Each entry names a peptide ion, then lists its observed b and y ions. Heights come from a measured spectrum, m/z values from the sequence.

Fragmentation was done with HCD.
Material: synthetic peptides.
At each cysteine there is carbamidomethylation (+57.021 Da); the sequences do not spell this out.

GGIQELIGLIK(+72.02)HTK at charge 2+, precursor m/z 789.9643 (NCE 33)
<peaks>
147.113   21 y(1)
228.134   38 b(3)
248.160   11 y(2)
356.193   13 b(4)
385.219   32 y(3)
485.235   18 b(5)
585.336   30 y(4)
598.320   17 b(6)
676.401   5 y(11)++
698.420   17 y(5)
811.504   12 y(6)
868.525   100 y(7)
981.609   57 y(8)
1094.693   37 y(9)
1223.736   33 y(10)
1351.794   5 y(11)
</peaks>

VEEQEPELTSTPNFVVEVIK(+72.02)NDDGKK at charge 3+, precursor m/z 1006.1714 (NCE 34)
<peaks>
147.113   13 y(1)
229.118   100 b(2)
275.208   2 y(2)
332.229   28 y(3)
358.161   41 b(3)
438.725   3 y(7)++
447.256   22 y(4)
486.219   23 b(4)
495.267   4 y(8)++
562.283   15 y(5)
615.262   31 b(5)
676.326   47 y(6)
712.315   3 b(6)
841.357   3 b(7)
876.442   72 y(7)
887.473   14 y(15)++
937.997   4 y(16)++
954.441   5 b(8)
989.526   54 y(8)
1032.036   3 y(18)++
1055.489   3 b(9)
1088.578   35 y(19)++
1088.595   35 y(9)
1153.100   5 y(20)++
1201.626   18 y(21)++
1217.637   58 y(10)
1316.706   67 y(11)
1415.774   28 y(12)
1562.842   14 y(13)
1676.885   4 y(14)
1773.938   43 y(15)
1874.986   4 y(16)
1962.018   5 y(17)
</peaks>

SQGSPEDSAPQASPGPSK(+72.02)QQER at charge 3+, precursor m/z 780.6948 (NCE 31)
<peaks>
175.119   25 y(1)
216.098   19 b(2)
273.119   5 b(3)
304.162   4 y(2)
360.151   10 b(4)
380.701   1 y(5)++
424.217   1 y(6)++
432.220   5 y(3)
472.743   20 y(7)++
501.254   15 y(8)++
549.781   100 y(9)++
560.279   6 y(4)
586.247   1 b(6)
593.297   12 y(10)++
701.274   4 b(7)
741.371   11 y(13)++
760.395   3 y(5)
776.889   1 y(14)++
788.306   2 b(8)
847.427   4 y(6)
859.343   24 b(9)
942.440   1 y(17)++
944.480   10 y(7)
956.396   2 b(10)
990.966   1 y(18)++
1001.501   14 y(8)
1034.483   1 y(19)++
1084.454   3 b(11)
1098.554   83 y(9)
1155.491   1 b(12)
1185.586   13 y(10)
1242.523   3 b(13)
1256.623   8 y(11)
1481.734   4 y(13)
1552.771   1 y(14)
</peaks>

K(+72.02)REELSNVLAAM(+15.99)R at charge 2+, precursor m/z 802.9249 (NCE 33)
<peaks>
175.119   100 y(1)
357.224   23 b(2)
464.229   13 y(4)
465.238   17 b(7)++
486.267   16 b(3)
514.772   36 b(8)++
571.314   12 b(9)++
606.833   13 b(10)++
615.310   38 b(4)
728.394   9 b(5)
877.456   10 y(8)
929.469   39 b(7)
990.540   10 y(9)
1028.537   42 b(8)
1141.621   49 b(9)
1212.658   43 b(10)
1248.625   10 y(11)
1283.695   31 b(11)
</peaks>

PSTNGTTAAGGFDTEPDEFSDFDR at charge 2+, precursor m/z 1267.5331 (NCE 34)
<peaks>
175.119   100 y(1)
185.092   17 b(2)
437.214   26 y(3)
639.273   26 y(5)
915.384   37 y(7)
1127.464   56 y(9)
1357.554   41 y(11)
</peaks>

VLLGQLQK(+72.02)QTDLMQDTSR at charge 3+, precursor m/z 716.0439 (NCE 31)
<peaks>
175.119   88 y(1)
213.160   77 b(2)
262.151   33 y(2)
326.244   24 b(3)
363.199   39 y(3)
383.265   6 b(4)
476.795   8 b(8)++
478.226   33 y(4)
483.221   2 y(8)++
511.324   43 b(5)
540.824   3 b(9)++
606.284   100 y(5)
624.408   6 b(6)
697.833   13 y(11)++
705.404   9 b(12)++
737.325   46 y(6)
752.466   37 b(7)
818.404   3 y(13)++
850.409   53 y(7)
952.583   11 b(8)
965.436   56 y(8)
1066.483   7 y(9)
1296.716   4 b(11)
</peaks>

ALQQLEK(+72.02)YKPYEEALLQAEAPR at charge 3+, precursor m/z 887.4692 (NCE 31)
<peaks>
172.108   6 y(3)++
175.119   83 y(1)
185.128   42 b(2)
272.172   65 y(2)
336.177   4 y(6)++
343.209   59 y(3)
441.246   14 b(4)
472.251   42 y(4)
543.289   77 y(5)
554.330   23 b(5)
671.347   100 y(6)
683.372   14 b(6)
743.880   8 y(13)++
782.406   14 b(12)++
784.431   65 y(7)
807.928   29 y(14)++
846.928   10 b(13)++
883.488   8 b(7)
889.460   19 y(15)++
897.515   64 y(8)
938.988   1 b(15)++
968.552   17 y(9)
989.518   31 y(16)++
1046.552   23 b(8)
1054.039   4 y(17)++
1059.560   5 b(17)++
1097.595   13 y(10)
1110.581   4 y(18)++
1174.610   32 y(19)++
1238.640   7 y(20)++
1389.701   5 y(12)
1486.754   54 y(13)
1563.805   1 b(12)
1614.849   5 y(14)
1777.912   3 y(15)
</peaks>

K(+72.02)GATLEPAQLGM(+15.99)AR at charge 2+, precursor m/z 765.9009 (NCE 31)
<peaks>
175.119   46 y(1)
258.145   22 b(2)
329.182   65 b(3)
385.208   2 b(7)++
393.191   1 y(3)
430.226   21 y(8)++
430.230   21 b(4)
450.213   9 y(4)
541.298   1 b(10)++
543.314   7 b(5)
563.297   9 y(5)
637.332   2 y(12)++
643.326   1 b(12)++
672.356   7 b(6)
691.356   4 y(6)
762.393   5 y(7)
769.409   1 b(7)
840.446   2 b(8)
859.445   100 y(8)
968.505   3 b(9)
988.488   30 y(9)
1101.572   18 y(10)
1138.610   8 b(11)
1202.620   14 y(11)
1273.657   4 y(12)
1330.678   5 y(13)
</peaks>

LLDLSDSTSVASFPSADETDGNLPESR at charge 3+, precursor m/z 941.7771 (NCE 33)
<peaks>
175.119   81 y(1)
227.175   11 b(2)
262.151   21 y(2)
342.202   27 b(3)
488.246   100 y(4)
601.330   15 y(5)
657.345   16 b(6)
715.373   12 y(6)
744.334   18 y(14)++
772.395   53 y(7)
887.422   29 y(8)
932.457   15 b(9)
988.469   27 y(9)
1117.512   15 y(10)
1232.539   29 y(11)
1303.576   13 y(12)
1487.661   53 y(14)
1520.748   27 b(15)
</peaks>

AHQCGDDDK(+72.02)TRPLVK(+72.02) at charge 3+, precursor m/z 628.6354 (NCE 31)
<peaks>
110.071   16 y(1)++
209.103   50 b(2)
219.134   100 y(1)
277.611   3 b(5)++
318.202   22 y(2)
337.162   27 b(3)
431.286   1 y(3)
528.339   7 y(4)
554.214   5 b(5)
684.440   9 y(5)
727.310   1 b(12)++
785.488   21 y(6)
985.604   1 y(7)
</peaks>

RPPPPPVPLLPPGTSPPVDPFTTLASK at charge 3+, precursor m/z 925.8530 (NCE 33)
<peaks>
147.113   9 y(1)
234.145   8 y(2)
254.161   4 b(2)
273.163   6 b(5)++
305.182   5 y(3)
321.690   5 b(6)++
371.224   4 b(7)++
418.266   4 y(4)
419.750   14 b(8)++
476.292   4 b(9)++
519.314   2 y(5)
532.834   3 b(10)++
620.361   3 y(6)
636.845   24 y(12)++
741.441   39 b(7)
767.430   4 y(7)
807.922   5 y(16)++
838.493   2 b(8)
856.449   57 y(17)++
864.483   36 y(8)
951.577   20 b(9)
979.509   7 y(9)
1064.661   100 b(10)
1175.631   10 y(11)
1179.646   2 b(23)++
1272.683   27 y(12)
1359.715   5 y(13)
1416.836   3 b(14)
1503.868   8 b(15)
1517.785   3 y(15)
1614.837   7 y(16)
1711.890   8 y(17)
</peaks>

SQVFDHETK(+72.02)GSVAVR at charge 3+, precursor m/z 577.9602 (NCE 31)
<peaks>
175.119   8 y(1)
216.098   8 b(2)
266.166   1 y(5)++
274.187   1 y(2)
294.677   1 y(6)++
315.166   1 b(3)
345.224   1 y(3)
444.293   1 y(4)
445.259   1 y(8)++
531.325   1 y(5)
577.262   1 b(5)
578.309   100 y(10)++
588.346   4 y(6)
635.823   1 y(11)++
694.328   1 b(12)++
709.357   2 y(12)++
758.891   7 y(13)++
788.462   1 y(7)
822.921   1 y(14)++
843.363   1 b(7)
889.510   1 y(8)
944.411   1 b(8)
1018.553   1 y(9)
1144.527   1 b(9)
1270.639   1 y(11)
1458.686   1 b(13)
</peaks>